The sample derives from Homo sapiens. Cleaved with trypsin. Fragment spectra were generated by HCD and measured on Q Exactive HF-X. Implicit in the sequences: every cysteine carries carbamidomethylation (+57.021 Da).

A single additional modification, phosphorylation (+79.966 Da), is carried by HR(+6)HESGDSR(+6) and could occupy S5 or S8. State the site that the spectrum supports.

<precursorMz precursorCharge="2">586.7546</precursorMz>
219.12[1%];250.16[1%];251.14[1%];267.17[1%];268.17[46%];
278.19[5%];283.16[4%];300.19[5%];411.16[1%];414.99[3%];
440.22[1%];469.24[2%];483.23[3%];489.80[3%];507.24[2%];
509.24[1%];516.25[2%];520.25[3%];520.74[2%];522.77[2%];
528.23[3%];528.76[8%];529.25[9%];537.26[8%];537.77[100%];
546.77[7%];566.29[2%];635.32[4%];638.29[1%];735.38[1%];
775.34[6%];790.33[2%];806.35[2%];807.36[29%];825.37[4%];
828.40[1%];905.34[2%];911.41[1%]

Compatible with y(2) at 268.17, y(4) at 440.22 and b(7) at 905.34: S5. Not compatible: S8. Result: site S5, HR(+6)HES(ph)GDSR(+6).

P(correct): 99%
Annotation: 268.17 y(2), 440.22 y(4), 300.19 b(2), 566.29 b(4), 905.34 b(7), 250.16 y(2)-H2O, 251.14 y(2)-NH3, 509.24 y(5)-H3PO4, 638.29 y(6)-H3PO4, 775.34 y(7)-H3PO4, 283.16 b(2)-NH3, 635.32 b(5)-H3PO4, 807.36 b(7)-H3PO4, 537.77 prec-H3PO4++